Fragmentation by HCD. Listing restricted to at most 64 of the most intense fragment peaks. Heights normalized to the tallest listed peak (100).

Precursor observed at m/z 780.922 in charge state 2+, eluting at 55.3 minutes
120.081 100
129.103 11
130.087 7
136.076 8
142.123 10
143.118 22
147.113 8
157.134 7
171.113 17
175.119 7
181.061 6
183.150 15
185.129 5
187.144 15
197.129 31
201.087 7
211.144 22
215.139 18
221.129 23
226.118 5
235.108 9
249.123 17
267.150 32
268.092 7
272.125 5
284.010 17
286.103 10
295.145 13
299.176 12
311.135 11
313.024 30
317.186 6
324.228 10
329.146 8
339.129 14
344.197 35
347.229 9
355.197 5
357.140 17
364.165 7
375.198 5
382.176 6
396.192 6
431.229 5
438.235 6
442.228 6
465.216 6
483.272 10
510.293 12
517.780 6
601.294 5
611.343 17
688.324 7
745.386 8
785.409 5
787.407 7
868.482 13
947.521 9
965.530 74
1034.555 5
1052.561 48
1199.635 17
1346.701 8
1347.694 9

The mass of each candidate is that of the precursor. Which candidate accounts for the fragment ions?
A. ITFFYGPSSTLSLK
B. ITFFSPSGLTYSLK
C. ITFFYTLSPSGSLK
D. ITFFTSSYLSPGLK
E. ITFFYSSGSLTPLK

The answer is B, ITFFSPSGLTYSLK.

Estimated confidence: 99%
Ion assignments: 147.113 y1, 347.229 y3, 510.293 y4, 611.343 y5, 868.482 y8, 965.530 y9, 483.272 y9++, 1052.561 y10, 1199.635 y11, 1346.701 y12, 215.139 b2, 129.103 y1-H2O, 130.087 y1-NH3, 947.521 y9-H2O, 1034.555 y10-H2O, 517.780 y10-H2O++, 197.129 b2-H2O, 344.197 b3-H2O, 187.144 a2, 143.118 int GL-CO, 171.113 int GL, 221.129 int TF-CO, 235.108 int FS, 249.123 int TF, 267.150 int FF-CO, 272.125 int SPS, 295.145 int FF, 329.146 int SPSG, 355.197 int PSGL, 364.165 int FFS-H2O, 382.176 int FFS, 396.192 int TFF, 120.081 imm(F), 136.076 imm(Y), 1347.694 y12 13C